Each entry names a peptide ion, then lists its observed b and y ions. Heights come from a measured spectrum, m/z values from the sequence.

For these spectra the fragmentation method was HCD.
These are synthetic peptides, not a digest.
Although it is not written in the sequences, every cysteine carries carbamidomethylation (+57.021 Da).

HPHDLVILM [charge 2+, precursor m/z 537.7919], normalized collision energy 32
```text
(150.058, 59%) (y1)
(235.119, 10%) (b2)
(263.142, 50%) (y2)
(300.648, 9%) (b5(2+))
(350.182, 18%) (b6(2+))
(406.724, 9%) (b7(2+))
(600.289, 22%) (b5)
(699.357, 100%) (b6)
(812.441, 66%) (b7)
```

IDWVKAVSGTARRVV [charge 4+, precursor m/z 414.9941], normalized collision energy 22
```text
(118.086, 1%) (y1)
(229.118, 4%) (b2)
(379.735, 1%) (y7(2+))
(381.903, 2%) (y11(3+))
(414.926, 3%) (y12(3+))
(423.251, 7%) (y8(2+))
(472.785, 3%) (y9(2+))
(476.953, 33%) (y13(3+))
(508.304, 9%) (y10(2+))
(514.266, 1%) (b4)
(515.295, 100%) (y14(3+))
(572.352, 9%) (y11(2+))
(621.886, 6%) (y12(2+))
(713.398, 1%) (b6)
```

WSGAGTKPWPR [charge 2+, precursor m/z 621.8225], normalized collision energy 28
```text
(175.119, 10%) (y1)
(272.172, 21%) (y2)
(274.119, 17%) (b2)
(331.140, 9%) (b3)
(402.177, 11%) (b4)
(421.238, 9%) (y7(2+))
(456.756, 8%) (y8(2+))
(458.251, 5%) (y3)
(459.199, 2%) (b5)
(485.267, 92%) (y9(2+))
(528.783, 100%) (y10(2+))
(555.304, 94%) (y4)
(560.246, 5%) (b6)
(683.399, 21%) (y5)
(688.341, 9%) (b7)
(784.446, 12%) (y6)
(841.468, 47%) (y7)
(912.505, 14%) (y8)
(969.526, 59%) (y9)
(971.473, 6%) (b9)
(1056.558, 38%) (y10)
(1068.526, 5%) (b10)
```

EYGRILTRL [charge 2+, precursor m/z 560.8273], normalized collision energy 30
```text
(132.102, 3%) (y1)
(288.203, 3%) (y2)
(293.113, 3%) (b2)
(386.264, 1%) (y6(2+))
(389.251, 9%) (y3)
(414.774, 4%) (y7(2+))
(495.280, 50%) (b8(2+))
(496.306, 100%) (y8(2+))
(502.335, 19%) (y4)
(506.236, 7%) (b4)
(615.419, 21%) (y5)
(619.320, 2%) (b5)
(732.404, 5%) (b6)
(833.452, 4%) (b7)
```

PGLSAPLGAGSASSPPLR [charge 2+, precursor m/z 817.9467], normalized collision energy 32
```text
(155.081, 18%) (b2)
(175.119, 3%) (y1)
(268.166, 20%) (b3)
(288.203, 1%) (y2)
(355.198, 12%) (b4)
(385.256, 2%) (y3)
(426.235, 23%) (b5)
(482.309, 13%) (y4)
(500.265, 1%) (y11(2+))
(523.287, 3%) (b6)
(556.807, 1%) (y12(2+))
(569.341, 4%) (y5)
(605.333, 15%) (y13(2+))
(636.372, 3%) (b7)
(640.852, 5%) (y14(2+))
(656.373, 4%) (y6)
(684.367, 1%) (y15(2+))
(693.393, 1%) (b8)
(727.410, 4%) (y7)
(740.910, 1%) (y16(2+))
(764.430, 2%) (b9)
(769.420, 1%) (y17(2+))
(814.442, 4%) (y8)
(821.452, 1%) (b10)
(871.463, 18%) (y9)
(908.484, 1%) (b11)
(942.500, 9%) (y10)
(979.521, 1%) (b12)
(999.522, 26%) (y11)
(1066.553, 1%) (b13)
(1112.606, 7%) (y12)
(1153.585, 1%) (b14)
(1209.659, 100%) (y13)
(1280.696, 12%) (y14)
(1367.728, 11%) (y15)
(1480.812, 1%) (y16)
(1537.833, 2%) (y17)
```

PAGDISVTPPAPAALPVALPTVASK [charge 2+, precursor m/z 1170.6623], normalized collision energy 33
```text
(147.113, 2%) (y1)
(169.097, 7%) (b2)
(226.119, 19%) (b3)
(234.145, 6%) (y2)
(305.182, 10%) (y3)
(341.146, 78%) (b4)
(404.250, 5%) (y4)
(454.230, 50%) (b5)
(541.262, 28%) (b6)
(602.351, 61%) (y6)
(640.330, 17%) (b7)
(715.435, 15%) (y7)
(741.378, 40%) (b8)
(751.951, 2%) (y16(2+))
(786.472, 14%) (y8)
(800.477, 85%) (y17(2+))
(838.430, 3%) (b9)
(851.001, 2%) (y18(2+))
(982.593, 54%) (y10)
(1006.520, 2%) (b11)
(1095.677, 8%) (y11)
(1166.714, 5%) (y12)
(1237.751, 1%) (y13)
(1334.804, 28%) (y14)
(1358.731, 2%) (b15)
(1405.841, 7%) (y15)
(1502.894, 15%) (y16)
(1599.947, 100%) (y17)
(1700.995, 15%) (y18)
(1800.063, 2%) (y19)
(1887.095, 4%) (y20)
```

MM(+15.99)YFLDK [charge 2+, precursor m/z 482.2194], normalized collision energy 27
```text
(147.113, 16%) (y1)
(262.140, 25%) (y2)
(279.083, 31%) (b2)
(375.224, 19%) (y3)
(416.699, 7%) (y6(2+))
(442.146, 10%) (b3)
(522.292, 19%) (y4)
(589.215, 6%) (b4)
(685.356, 100%) (y5)
(702.299, 1%) (b5)
(817.326, 1%) (b6)
(832.391, 48%) (y6)
```

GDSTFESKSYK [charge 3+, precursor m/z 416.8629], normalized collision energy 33
```text
(147.113, 91%) (y1)
(173.056, 47%) (b2)
(260.088, 3%) (b3)
(306.671, 20%) (y5(2+))
(310.176, 25%) (y2)
(397.208, 65%) (y3)
(444.727, 60%) (y7(2+))
(495.251, 20%) (y8(2+))
(525.303, 20%) (y4)
(538.767, 9%) (y9(2+))
(612.335, 100%) (y5)
(741.378, 98%) (y6)
(888.446, 49%) (y7)
(989.494, 4%) (y8)
```

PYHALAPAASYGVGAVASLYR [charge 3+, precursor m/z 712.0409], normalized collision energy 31
```text
(175.119, 7%) (y1)
(261.123, 1%) (b2)
(338.182, 6%) (y2)
(375.700, 6%) (b7(2+))
(398.182, 4%) (b3)
(411.219, 9%) (b8(2+))
(446.737, 11%) (b9(2+))
(451.266, 5%) (y3)
(469.219, 6%) (b4)
(490.253, 11%) (b10(2+))
(538.298, 25%) (y4)
(571.785, 3%) (b11(2+))
(578.311, 2%) (y11(2+))
(582.303, 11%) (b5)
(600.296, 29%) (b12(2+))
(609.336, 44%) (y5)
(649.830, 6%) (b13(2+))
(653.341, 35%) (b6)
(678.341, 10%) (b14(2+))
(708.404, 32%) (y6)
(713.859, 4%) (b15(2+))
(741.391, 2%) (y15(2+))
(750.393, 2%) (b7)
(763.394, 1%) (b16(2+))
(779.441, 21%) (y7)
(821.430, 8%) (b8)
(836.462, 100%) (y8)
(892.468, 10%) (b9)
(935.531, 11%) (y9)
(979.500, 14%) (b10)
(980.502, 8%) (b20(2+))
(992.552, 33%) (y10)
(1142.563, 3%) (b11)
(1155.616, 4%) (y11)
(1199.584, 12%) (b12)
(1242.648, 2%) (y12)
(1426.711, 1%) (b15)
```